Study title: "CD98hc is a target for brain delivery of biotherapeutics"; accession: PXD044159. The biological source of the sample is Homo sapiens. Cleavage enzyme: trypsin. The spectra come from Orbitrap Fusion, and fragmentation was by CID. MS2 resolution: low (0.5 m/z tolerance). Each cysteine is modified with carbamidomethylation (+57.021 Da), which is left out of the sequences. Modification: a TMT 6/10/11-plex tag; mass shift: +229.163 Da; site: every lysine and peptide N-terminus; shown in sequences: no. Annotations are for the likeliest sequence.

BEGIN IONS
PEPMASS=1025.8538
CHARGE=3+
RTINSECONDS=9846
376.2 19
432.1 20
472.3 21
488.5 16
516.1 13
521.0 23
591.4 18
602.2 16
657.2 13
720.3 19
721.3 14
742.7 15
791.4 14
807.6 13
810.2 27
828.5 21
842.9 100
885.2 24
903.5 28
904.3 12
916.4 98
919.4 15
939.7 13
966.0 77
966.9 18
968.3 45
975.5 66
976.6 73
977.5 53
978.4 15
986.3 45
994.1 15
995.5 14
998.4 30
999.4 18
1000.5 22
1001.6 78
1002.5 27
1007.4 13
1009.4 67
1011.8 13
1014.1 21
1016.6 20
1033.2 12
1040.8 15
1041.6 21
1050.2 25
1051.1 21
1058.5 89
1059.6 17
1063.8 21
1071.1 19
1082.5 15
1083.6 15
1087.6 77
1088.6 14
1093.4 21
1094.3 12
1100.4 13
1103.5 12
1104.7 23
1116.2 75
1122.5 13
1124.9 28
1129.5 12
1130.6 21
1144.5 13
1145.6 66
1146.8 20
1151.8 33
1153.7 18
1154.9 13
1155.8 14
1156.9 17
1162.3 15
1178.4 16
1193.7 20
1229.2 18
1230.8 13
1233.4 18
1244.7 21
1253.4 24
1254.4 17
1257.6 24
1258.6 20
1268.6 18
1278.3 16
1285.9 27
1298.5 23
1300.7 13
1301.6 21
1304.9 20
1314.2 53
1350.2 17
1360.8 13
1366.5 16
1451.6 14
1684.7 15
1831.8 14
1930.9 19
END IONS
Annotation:
842.9	b12^2+
916.4	b13^2+
1058.5	y8
1001.6	y7
966.0	b14^2+
1009.4	b15^2+
1145.6	y9
1002.5	y7 13C
1298.5	b9
1000.5	b15-H2O^2+
472.3	b2
1041.6	b7 or y8-NH3
1244.7	y10
1146.8	y9 13C
376.2	y1
720.3	y4
1930.9	b14
591.4	y3
1059.6	y8 13C
1082.5	y17^2+
1684.7	b12
1831.8	b13
791.4	y5
807.6	b11^2+
Matches:
1. ELPSEQQEQWEAFVSGPLAETNK	probable, 90%
Monoisotopic mass: 3074.5602 Da; Mass error: -6.7 ppm; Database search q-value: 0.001; Source protein: Serine/threonine-protein phosphatase 6 regulatory subunit 1 (PPP6R1, Q9UPN7); Observed mass: 3074.540 Da